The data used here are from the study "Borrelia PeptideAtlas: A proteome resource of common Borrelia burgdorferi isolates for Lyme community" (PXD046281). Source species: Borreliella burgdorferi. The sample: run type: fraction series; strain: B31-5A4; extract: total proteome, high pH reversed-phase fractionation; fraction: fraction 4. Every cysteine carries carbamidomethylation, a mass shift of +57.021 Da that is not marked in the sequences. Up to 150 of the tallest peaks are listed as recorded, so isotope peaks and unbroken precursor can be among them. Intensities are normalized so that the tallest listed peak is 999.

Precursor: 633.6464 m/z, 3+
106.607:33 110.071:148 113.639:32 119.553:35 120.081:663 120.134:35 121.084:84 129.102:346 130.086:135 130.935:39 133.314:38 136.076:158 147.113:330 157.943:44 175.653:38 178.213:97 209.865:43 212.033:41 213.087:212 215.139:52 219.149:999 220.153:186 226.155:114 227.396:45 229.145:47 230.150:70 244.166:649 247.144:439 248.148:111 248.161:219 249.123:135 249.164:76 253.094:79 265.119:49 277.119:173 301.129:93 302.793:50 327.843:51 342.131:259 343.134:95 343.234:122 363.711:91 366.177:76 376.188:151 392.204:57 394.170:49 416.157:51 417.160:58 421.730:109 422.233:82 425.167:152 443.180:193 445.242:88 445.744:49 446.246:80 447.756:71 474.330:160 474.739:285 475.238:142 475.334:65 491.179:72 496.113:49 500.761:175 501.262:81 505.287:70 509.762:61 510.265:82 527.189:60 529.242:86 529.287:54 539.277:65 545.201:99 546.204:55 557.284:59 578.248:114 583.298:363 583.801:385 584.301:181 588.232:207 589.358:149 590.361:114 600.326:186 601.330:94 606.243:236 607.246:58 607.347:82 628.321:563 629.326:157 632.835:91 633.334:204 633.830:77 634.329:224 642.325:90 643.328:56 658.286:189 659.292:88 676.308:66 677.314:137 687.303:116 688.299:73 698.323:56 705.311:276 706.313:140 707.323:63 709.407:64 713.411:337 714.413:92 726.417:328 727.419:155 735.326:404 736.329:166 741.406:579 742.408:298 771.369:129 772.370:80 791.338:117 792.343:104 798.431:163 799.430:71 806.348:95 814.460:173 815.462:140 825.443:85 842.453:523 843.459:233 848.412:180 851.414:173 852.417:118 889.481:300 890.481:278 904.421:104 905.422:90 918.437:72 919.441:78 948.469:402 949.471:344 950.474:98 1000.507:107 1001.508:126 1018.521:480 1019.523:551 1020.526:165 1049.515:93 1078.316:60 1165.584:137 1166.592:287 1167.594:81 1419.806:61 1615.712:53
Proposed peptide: S(+79.97)NKPKVFEYHDLLTK
Estimated confidence: near certain
Modified residues: phosphorylation on S1
Precursor error: -8.7 ppm
Bonds covered: 8 of 14
Residues whose order the peaks leave open: S1-V6
Interpreted peaks: 110.071 -> H immonium; 120.081 -> F immonium; 121.084 -> F immonium isotope; 129.102 -> y1-H2O; 130.086 -> y1-NH3; 136.076 -> Y immonium; 147.113 -> y1; 230.150 -> y2-H2O; 248.161 -> y2; 249.164 -> y2 isotope; 343.234 -> y3-H2O; 363.711 -> y6++; 366.177 -> int(HDL); 376.188 -> int(VFE); 416.157 -> int(YHD); 445.242 -> y7++; 445.744 -> y7++ isotope; 474.330 -> y4; 475.334 -> y4 isotope; 500.761 -> y8-H2O++; 501.262 -> y8-H2O++ isotope; 509.762 -> y8++; 529.242 -> int(YHDL); 545.201 -> int(EYHD); 546.204 -> int(EYHD) isotope; 583.298 -> y9++; 583.801 -> y9++ isotope; 584.301 -> y9++ 2nd isotope; 589.358 -> y5; 590.361 -> y5 isotope; 601.330 -> int(PKVFE); 726.417 -> y6; 727.419 -> y6 isotope; 889.481 -> y7; 890.481 -> y7 isotope; 1000.507 -> y8-H2O; 1001.508 -> y8-H2O isotope; 1018.521 -> y8; 1019.523 -> y8 isotope; 1020.526 -> y8 2nd isotope; 1165.584 -> y9